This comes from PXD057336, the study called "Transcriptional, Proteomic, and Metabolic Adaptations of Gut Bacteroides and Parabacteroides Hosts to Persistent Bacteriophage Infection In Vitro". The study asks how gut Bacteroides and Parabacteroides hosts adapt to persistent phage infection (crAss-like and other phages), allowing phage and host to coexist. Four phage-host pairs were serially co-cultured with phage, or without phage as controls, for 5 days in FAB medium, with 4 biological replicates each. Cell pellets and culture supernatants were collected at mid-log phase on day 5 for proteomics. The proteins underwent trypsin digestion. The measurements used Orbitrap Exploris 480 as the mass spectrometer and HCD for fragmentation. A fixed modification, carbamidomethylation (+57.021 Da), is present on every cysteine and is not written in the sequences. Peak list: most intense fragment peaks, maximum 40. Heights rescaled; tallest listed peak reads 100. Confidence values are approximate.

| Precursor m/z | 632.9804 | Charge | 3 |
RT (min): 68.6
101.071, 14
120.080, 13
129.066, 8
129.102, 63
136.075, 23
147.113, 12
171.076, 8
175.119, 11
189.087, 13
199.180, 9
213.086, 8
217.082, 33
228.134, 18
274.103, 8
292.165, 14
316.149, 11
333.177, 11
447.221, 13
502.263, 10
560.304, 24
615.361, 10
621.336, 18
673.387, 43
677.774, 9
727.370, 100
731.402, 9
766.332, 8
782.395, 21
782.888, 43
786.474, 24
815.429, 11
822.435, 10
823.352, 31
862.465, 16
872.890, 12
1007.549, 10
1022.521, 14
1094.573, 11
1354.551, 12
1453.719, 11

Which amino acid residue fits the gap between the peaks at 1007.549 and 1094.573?
The distance between the peaks is 87.024, which fits the residue mass of serine (S), 87.032.

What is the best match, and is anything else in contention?
TDVQPDFSGKEYLLER
Confidence: firm
Close rivals: none in contention

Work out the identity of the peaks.
175.12 [y1], 822.44 [y6], 1007.55 [y8], 1094.57 [y9], 621.34 [y10^2], 1453.72 [y12], 727.37 [y12^2], 217.08 [b2], 316.15 [b3], 782.40 [y13-18^2], 782.89 [y13-17^2], 189.09 [a2], 213.09 [int(PD)], 228.13 [int(VQ)], 101.07 [imm(Q)], 120.08 [imm(F)], 136.08 [imm(Y)]
Likely interfering peptide: YKPNFTPHVDCGDNVIIINADK (4+, m/z 633.31): 147.11 [y1], 292.17 [b2], 333.18 [y3], 447.22 [y4], 560.30 [y5], 673.39 [y6], 786.47 [y7]